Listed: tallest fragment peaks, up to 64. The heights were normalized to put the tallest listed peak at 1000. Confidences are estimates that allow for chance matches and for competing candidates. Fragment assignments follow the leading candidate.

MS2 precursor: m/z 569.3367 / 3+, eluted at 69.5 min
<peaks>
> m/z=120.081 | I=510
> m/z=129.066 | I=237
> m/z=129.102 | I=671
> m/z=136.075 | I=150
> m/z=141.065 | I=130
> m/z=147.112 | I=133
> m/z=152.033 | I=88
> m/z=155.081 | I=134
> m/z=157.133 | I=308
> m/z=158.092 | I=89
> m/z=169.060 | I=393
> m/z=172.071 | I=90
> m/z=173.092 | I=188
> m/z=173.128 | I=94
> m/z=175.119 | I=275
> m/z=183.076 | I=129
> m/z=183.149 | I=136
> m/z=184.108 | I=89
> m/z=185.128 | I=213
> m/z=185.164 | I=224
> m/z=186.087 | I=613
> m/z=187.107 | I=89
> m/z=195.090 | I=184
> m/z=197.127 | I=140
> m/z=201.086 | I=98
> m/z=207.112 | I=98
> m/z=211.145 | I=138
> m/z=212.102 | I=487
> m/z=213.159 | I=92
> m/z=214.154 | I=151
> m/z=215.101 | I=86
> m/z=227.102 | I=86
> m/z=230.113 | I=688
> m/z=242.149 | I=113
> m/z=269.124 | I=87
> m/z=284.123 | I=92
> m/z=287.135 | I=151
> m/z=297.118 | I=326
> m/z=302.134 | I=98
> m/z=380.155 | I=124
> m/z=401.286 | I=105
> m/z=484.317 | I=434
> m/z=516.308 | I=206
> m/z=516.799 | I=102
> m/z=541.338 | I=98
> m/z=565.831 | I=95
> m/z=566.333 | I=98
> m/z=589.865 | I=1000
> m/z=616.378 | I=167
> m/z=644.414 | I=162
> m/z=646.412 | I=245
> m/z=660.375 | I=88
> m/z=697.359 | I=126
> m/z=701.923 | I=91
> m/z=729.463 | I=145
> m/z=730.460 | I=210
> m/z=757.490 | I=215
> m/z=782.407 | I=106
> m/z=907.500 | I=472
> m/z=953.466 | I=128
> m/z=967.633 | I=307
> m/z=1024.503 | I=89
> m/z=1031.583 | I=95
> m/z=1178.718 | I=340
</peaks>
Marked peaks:
175.12 → y1
401.29 → y3
516.31 → y4
644.41 → y5
757.49 → y6
967.63 → y8
484.32 → y8++
541.34 → y9++
1178.72 → y10
589.87 → y10++
646.41 → y11++
186.09 → b2
287.14 → b3
701.92 → y12-NH3++
169.06 → b2-NH3
269.12 → b3-H2O
158.09 → a2
Top hit: GQTQIPNPLLKDILR
Assignment confidence: 0.99
Mods: none
Calculated monoisotopic mass: 1704.9887 Da
Mass error: -0.2 ppm
Explained intensity: 36%
Cleavages seen: 11 of 14
Source protein: Transcription termination factor 4, mitochondrial (MTERF4, Q7Z6M4)
Residues: 281-295
Organism: Homo sapiens
Neutral mass: 1704.988 Da
Order not fixed by the main ion series: G1-Q2, P8-L9

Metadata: The analysed material came from Homo sapiens. Sample details: strain: HEK293; material: cell lysate; extract: GFP-Trap affinity pull-down. Protease: trypsin. Acquired on Q Exactive HF-X with HCD.